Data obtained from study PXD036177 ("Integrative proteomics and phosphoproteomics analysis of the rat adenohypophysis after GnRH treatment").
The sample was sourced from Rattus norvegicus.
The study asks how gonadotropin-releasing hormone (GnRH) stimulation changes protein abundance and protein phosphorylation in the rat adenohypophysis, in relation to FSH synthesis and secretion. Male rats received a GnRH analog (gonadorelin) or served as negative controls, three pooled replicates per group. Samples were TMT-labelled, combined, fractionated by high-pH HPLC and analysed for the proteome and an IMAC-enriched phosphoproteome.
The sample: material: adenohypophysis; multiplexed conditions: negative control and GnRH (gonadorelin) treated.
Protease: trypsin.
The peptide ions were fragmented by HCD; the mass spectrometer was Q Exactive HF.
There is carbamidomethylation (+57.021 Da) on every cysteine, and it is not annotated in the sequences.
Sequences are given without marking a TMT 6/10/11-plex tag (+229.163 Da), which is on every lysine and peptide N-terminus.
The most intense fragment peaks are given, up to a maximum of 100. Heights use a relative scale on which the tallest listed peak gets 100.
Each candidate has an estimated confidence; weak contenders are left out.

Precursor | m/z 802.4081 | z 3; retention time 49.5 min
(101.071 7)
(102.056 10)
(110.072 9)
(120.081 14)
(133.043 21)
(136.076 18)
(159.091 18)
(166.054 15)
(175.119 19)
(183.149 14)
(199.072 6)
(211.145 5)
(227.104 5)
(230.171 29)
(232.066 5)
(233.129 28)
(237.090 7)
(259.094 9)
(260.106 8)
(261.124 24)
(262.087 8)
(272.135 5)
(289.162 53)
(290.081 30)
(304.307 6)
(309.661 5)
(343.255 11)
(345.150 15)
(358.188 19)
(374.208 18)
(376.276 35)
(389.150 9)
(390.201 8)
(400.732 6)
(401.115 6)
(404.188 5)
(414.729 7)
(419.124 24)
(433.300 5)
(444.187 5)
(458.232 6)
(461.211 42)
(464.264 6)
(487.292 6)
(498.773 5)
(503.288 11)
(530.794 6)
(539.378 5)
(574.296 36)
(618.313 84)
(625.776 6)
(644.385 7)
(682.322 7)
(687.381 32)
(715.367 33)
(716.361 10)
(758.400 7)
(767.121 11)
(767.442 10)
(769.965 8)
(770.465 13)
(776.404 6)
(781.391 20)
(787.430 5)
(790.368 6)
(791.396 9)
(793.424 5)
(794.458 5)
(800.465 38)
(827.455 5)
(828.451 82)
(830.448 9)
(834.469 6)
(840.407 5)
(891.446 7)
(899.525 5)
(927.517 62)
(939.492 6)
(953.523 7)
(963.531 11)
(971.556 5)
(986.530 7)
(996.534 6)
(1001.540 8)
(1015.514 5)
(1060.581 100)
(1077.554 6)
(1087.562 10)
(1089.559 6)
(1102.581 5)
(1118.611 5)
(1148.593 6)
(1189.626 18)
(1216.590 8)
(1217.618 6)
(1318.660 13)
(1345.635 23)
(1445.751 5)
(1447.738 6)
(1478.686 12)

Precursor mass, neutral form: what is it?
Using (m/z − 1.00728) × 3, the mass is 2404.202 Da.

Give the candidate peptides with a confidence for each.
CIDPIVCEEPYLLIGDNR
Est. probability: 99%

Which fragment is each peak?
175.119 -> y1, 289.162 -> y2, 404.188 -> y3, 461.211 -> y4, 574.296 -> y5, 687.381 -> y6, 800.465 -> y7, 400.732 -> y7++, 963.531 -> y8, 1060.581 -> y9, 530.794 -> y9++, 1189.626 -> y10, 1318.660 -> y11, 1478.686 -> y12, 390.201 -> b1, 503.288 -> b2, 618.313 -> b3, 715.367 -> b4, 828.451 -> b5, 927.517 -> b6, 1087.562 -> b7, 1216.590 -> b8, 1345.635 -> b9, 272.135 -> y2-NH3, 444.187 -> y4-NH3, 899.525 -> a6, 183.149 -> internal PI-CO, 211.145 -> internal PI, 227.104 -> internal EP, 233.129 -> internal PY-CO, 259.094 -> internal EE, 260.106 -> internal VC, 261.124 -> internal PY, 262.087 -> internal CE-CO, 290.081 -> internal CE, 374.208 -> internal PYL, 389.150 -> internal VCE, 401.115 -> internal CEE-H2O, 419.124 -> internal CEE, 487.292 -> internal PYLL, 102.056 -> imm(E), 133.043 -> imm(C(cam)), 136.076 -> imm(Y), 230.171 -> tag ion

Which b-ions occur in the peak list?
b1, b2, b3, b4, b5, b6, b7, b8 and b9.

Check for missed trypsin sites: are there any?
None.

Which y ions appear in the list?
y1, y2, y3, y4, y5, y6, y7, y8, y9, y10, y11 and y12.

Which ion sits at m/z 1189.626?
The ion at m/z 1189.626 is y10, corresponding to the last 10 residues (EPYLLIGDNR), charge 1+.